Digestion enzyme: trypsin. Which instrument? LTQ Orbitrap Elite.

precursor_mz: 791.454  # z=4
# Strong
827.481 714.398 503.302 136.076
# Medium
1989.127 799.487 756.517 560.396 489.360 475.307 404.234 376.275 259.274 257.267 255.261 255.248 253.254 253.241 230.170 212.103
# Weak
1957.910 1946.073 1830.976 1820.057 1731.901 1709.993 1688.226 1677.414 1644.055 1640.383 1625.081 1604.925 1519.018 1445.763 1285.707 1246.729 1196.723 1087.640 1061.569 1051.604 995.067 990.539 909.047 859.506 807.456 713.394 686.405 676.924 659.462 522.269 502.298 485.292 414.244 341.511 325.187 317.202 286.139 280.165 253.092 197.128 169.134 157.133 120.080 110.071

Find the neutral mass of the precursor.
Result 3161.787 Da; calc: (m/z − 1.00728) × 4.

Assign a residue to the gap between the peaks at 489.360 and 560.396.
Gap 71.036: alanine (A), residue mass 71.037.

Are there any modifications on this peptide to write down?
Yes, namely a TMT 6/10/11-plex tag on the N-terminus and a TMT 6/10/11-plex tag on K25.

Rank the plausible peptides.
(+229.16)-SSVPNIYAIGDVLHDRPELTPVAIK(+229.16)
Confidence: 0.99

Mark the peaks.
y1 +K(+229.16)	376.275
y2 +I	489.360
y3 +A	560.396
y4 +V	659.462
y5 +P	756.517
y10++	676.924
y12 +HD	1604.925
y13++ +L	859.506
y14++ +V	909.047
y16 +GD	1989.127
y16++	995.067
y17++ +I	1051.604
b1 +(+229.16)-S	317.202
b2 +S	404.234
b3 +V	503.302
b5 +PN	714.398
b6 +I	827.481
b7 +Y	990.539
b8 +A	1061.569
b12	1445.763
b3-H2O	485.292
a3	475.307
a5	686.405
a6	799.487
VP-CO internal	169.134
VP internal	197.128
PN internal	212.103
HD internal	253.092
IGD internal	286.139
PNI internal	325.187
immonium H	110.071
immonium Y	136.076
tag ion	230.170